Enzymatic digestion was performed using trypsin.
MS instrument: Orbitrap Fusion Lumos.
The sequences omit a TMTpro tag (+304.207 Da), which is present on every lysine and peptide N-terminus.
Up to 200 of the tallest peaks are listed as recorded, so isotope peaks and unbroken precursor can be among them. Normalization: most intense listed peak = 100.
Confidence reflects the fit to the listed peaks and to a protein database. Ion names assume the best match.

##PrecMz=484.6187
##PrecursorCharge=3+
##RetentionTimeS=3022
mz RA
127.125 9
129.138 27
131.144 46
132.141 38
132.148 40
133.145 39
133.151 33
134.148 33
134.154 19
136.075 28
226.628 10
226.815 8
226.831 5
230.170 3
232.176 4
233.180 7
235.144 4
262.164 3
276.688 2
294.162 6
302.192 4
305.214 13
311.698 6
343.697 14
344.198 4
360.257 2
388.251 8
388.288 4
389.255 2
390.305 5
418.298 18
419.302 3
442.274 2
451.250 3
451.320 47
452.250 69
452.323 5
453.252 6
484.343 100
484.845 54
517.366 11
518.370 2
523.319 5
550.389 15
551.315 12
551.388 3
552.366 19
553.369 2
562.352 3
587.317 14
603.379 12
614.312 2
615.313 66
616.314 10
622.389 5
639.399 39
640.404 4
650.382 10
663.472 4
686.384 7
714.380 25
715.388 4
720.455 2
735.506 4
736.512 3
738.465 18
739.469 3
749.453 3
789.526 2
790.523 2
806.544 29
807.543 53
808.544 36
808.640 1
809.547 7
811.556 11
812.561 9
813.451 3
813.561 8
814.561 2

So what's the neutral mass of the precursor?
Multiplying (m/z − 1.00728) by 3 gives a neutral mass of 1450.834 Da.

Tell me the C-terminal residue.
Lysine, K.

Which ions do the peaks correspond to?
451.320 → y1 +K
552.366 → y2 +T
276.688 → y2++
639.399 → y3 +S
738.465 → y4 +V
452.250 → b1 +M(ox)
615.313 → b2 +Y
714.380 → b3 +V
813.451 → b4 +V
720.455 → y4-H2O
551.315 → b2-CH4SO
650.382 → b3-CH4SO
749.453 → b4-CH4SO
587.317 → a2
686.384 → a3
136.075 → Imm-Y
305.214 → whole tag
127.125 → reporter ion
129.138 → reporter ion
131.144 → reporter ion
132.141 → reporter ion
132.148 → reporter ion
133.145 → reporter ion
133.151 → reporter ion
134.148 → reporter ion
134.154 → reporter ion
452.323 → y1 isotope
453.252 → b1 isotope
553.369 → y2 isotope
616.314 → b2 isotope
640.404 → y3 isotope
715.388 → b3 isotope
739.469 → y4 isotope

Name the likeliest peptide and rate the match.
M(ox)YVVSTK
Assignment confidence: confident, 99%

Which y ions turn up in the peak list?
y1, y2, y3 and y4.

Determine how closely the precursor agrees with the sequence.
The theoretical m/z is 484.6190, which gives an error of -0.6 ppm.

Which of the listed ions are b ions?
b1, b2, b3 and b4.